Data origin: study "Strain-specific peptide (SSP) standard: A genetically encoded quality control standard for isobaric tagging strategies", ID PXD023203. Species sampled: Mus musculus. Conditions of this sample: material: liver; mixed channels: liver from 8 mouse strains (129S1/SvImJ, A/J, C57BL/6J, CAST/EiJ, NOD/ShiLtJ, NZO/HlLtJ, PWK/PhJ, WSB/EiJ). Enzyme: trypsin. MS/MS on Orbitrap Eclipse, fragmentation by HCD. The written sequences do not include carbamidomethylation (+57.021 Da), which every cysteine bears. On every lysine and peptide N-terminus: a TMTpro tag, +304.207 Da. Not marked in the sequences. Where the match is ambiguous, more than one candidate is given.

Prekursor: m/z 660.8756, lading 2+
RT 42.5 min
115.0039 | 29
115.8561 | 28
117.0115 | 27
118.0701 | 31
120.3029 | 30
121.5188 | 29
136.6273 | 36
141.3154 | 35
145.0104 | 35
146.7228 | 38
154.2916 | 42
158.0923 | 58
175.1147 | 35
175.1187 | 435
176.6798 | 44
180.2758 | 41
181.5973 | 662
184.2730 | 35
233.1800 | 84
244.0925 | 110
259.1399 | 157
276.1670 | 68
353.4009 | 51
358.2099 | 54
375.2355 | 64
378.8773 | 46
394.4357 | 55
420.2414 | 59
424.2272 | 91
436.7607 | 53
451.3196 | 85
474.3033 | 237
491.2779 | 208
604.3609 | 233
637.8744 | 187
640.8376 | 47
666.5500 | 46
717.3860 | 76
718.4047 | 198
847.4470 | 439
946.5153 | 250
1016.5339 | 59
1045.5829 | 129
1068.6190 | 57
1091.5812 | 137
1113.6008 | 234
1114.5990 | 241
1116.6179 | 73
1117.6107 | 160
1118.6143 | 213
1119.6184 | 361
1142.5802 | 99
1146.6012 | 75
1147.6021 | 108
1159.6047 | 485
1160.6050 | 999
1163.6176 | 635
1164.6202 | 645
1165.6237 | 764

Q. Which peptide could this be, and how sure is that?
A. S[+27.9949]AINEVVTR (highly likely)

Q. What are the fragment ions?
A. y_1-NH3 158.0923, y_1 175.1187, y_2-NH3 259.1399, y_2 276.1670, y_3-NH3 358.2099, y_3 375.2355, b_1 420.2414, y_4 474.3033, b_2 491.2779, b_3 604.3609, y_6 717.3860, b_4 718.4047, b_5 847.4470, b_6 946.5153, b_7 1045.5829